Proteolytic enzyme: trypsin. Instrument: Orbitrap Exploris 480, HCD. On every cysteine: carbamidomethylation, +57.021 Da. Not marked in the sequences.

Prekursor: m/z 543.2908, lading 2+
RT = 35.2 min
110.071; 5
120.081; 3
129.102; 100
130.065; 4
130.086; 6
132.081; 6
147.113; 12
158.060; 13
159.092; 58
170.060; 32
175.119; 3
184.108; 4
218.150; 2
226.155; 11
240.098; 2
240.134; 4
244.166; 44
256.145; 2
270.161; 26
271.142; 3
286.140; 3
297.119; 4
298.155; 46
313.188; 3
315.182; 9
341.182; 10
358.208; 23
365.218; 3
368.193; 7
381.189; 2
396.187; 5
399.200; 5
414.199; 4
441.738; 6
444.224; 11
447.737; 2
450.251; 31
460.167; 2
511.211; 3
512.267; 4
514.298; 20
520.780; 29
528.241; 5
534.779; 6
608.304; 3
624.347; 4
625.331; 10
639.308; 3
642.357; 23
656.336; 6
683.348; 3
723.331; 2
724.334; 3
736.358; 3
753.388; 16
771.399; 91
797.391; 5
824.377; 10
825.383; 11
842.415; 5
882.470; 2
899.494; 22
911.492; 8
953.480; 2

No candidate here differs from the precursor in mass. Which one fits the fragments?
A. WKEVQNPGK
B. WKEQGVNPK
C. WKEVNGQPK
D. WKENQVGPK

Option B: WKEQGVNPK.

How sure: 99%
Peaks accounted for:
129.10,y1-H2O
130.09,y1-NH3
147.11,y1
159.09,immonium W
226.16,y2-H2O
244.17,y2
271.14,internal GVN
298.16,b2-NH3
315.18,b2
341.18,y3-NH3
358.21,y3
368.19,internal GVNP
399.20,internal QGVN
414.20,internal EQGV
441.74,y8-NH3(2+)
444.22,b3
450.25,y8(2+)
514.30,y5
534.78,precursor-NH3(2+)
625.33,y6-NH3
642.36,y6
753.39,y7-H2O
771.40,y7
825.38,b7-NH3
842.42,b7
882.47,y8-NH3
899.49,y8
Probable second peptide in the scan: MKTDQDFAK/2 at m/z 542.26, with y2 218.15, y3 365.22, y5 608.30, y6 723.33, y7 824.38